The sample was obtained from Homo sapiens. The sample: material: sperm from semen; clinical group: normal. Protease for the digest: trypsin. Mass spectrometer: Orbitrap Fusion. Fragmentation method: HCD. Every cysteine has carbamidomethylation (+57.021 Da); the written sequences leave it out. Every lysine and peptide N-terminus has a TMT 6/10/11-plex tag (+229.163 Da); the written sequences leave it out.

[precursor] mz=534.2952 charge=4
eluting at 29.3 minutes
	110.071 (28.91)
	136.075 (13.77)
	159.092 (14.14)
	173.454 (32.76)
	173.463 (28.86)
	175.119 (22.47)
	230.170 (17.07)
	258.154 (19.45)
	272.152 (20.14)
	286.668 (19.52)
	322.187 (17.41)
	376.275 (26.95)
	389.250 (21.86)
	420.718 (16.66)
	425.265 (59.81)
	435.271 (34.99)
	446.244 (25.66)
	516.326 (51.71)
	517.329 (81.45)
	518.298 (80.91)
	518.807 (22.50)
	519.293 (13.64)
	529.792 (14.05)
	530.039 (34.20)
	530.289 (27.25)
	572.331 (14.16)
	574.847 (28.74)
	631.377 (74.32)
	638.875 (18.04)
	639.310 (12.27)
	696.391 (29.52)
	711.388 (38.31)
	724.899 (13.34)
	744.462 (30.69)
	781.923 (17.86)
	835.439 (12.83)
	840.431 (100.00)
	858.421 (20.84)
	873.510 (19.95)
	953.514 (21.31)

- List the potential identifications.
  FKDWLQDGNHLFR (near certain, 99%)

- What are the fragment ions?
  Imm-H 110.071 | Imm-W 159.092 | y1+ 175.119 | tag ion 230.170 | y4++ 286.668 | y2+ 322.187 | b3++ 425.265 | y3+ 435.271 | parent-H2O++++ 529.792 | parent-NH3++++ 530.039 | parent-NH3++++ 13C 530.289 | y4+ 572.331 | b5++ 574.847 | b6++ 638.875 | b7++ 696.391 | b8++ 724.899 | b9++ 781.923 | y7+ 858.421

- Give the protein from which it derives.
  Isoform 2 of Protein MROH8 (MROH8, Q9H579-2), residues 596 to 608.

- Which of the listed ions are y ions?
  y1, y2, y3, y4 and y7.

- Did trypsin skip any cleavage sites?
  Yes; the enzyme missed 1, after K2.

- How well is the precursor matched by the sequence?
  The expected m/z is 534.2954, making the error -0.4 ppm.